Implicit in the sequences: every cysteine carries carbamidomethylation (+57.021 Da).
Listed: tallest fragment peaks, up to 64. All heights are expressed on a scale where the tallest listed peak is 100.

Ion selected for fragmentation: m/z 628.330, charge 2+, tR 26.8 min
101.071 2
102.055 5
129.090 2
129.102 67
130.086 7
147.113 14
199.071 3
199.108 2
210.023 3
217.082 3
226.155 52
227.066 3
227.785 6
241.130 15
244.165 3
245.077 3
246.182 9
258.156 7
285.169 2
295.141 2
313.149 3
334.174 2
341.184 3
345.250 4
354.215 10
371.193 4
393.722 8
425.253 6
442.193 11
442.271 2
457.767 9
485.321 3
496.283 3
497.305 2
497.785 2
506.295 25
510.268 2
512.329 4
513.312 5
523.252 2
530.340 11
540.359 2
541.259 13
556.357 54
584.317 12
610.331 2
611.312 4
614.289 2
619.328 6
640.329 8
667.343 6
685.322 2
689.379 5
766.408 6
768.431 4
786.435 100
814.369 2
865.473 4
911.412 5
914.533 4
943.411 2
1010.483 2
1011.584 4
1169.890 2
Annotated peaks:
ion	m/z
y1 +K	147.113
y2 +V	246.182
y3 +V	345.250
y6 +SQE	689.379
y7 +P	786.435
y7++	393.722
y8 +K	914.533
y8++	457.767
y9 +P	1011.584
y9++	506.295
b2 +ED	245.077
b8	911.412
b9 +V	1010.483
y1-H2O	129.102
y1-NH3	130.086
y7-H2O	768.431
y9-NH3++	497.785
b2-H2O	227.066
a1	102.055
a2	217.082
prec-H2O++	619.328
internal-PSQ-H2O	295.141
internal-PSQ	313.149
internal-DPK	341.184
internal-PSQE	442.193
internal-PSQEV	541.259
internal-PSQEVV	640.329
internal-PKPSQE	667.343
imm(Q)	101.071
Assignment: EDPKPSQEVVK
Estimated probability: 99%
Other possibilities: -
Calculated mass: 1254.6456 Da
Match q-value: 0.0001
Source protein: Histone-lysine N-methyltransferase Smyd1 (Smyd1, P97443)
Organism: Mus musculus
Neutral mass: 1254.645 Da
Order not fixed by the main ion series: E1-D2, S6-E8

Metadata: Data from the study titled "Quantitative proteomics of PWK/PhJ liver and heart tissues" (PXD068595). Organism(s): Mus musculus. Sample details: strain: PWK/PhJ; material: heart. Protease for the digest: trypsin. Fragmentation: HCD; instrument: Orbitrap Exploris 480.